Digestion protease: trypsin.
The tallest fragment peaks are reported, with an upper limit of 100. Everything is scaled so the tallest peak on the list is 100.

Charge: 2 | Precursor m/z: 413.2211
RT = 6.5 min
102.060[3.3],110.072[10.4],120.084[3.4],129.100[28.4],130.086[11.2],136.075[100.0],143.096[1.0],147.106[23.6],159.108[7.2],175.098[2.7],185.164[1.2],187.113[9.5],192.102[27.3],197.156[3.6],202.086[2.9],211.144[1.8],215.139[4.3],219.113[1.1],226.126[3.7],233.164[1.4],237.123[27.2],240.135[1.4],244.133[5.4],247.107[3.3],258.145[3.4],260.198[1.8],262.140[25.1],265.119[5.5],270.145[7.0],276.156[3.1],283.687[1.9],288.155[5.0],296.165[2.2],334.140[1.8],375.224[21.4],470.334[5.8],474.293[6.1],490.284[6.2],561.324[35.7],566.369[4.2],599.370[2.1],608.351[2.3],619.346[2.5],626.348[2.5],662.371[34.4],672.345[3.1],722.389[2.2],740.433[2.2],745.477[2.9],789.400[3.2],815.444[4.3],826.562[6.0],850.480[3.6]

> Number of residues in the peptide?
A total of 7 residues.

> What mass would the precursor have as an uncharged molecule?
By the relation M = (m/z − 1.00728) × 2, M is 824.428 Da.

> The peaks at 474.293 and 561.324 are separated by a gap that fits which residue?
The gap equals 87.031 and corresponds to serine (S), which has a residue mass of 87.032.

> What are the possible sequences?
YTSVIDK, firm

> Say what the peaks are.
136.08 → imm(Y)
561.32 → y5+
662.37 → y6+
237.12 → a2+
262.14 → y2+
375.22 → y3+
130.09 → y1-NH3+
270.15 → internal TSV-H2O
474.29 → y4+
265.12 → b2+
244.13 → y2-H2O+
288.16 → internal TSV
247.11 → b2-H2O+
334.14 → b3-H2O+

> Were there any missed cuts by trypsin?
There are none.

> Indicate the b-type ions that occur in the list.
b2.

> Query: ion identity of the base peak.
Peak at m/z 136.075, assigned imm(Y): the immonium ion of tyrosine.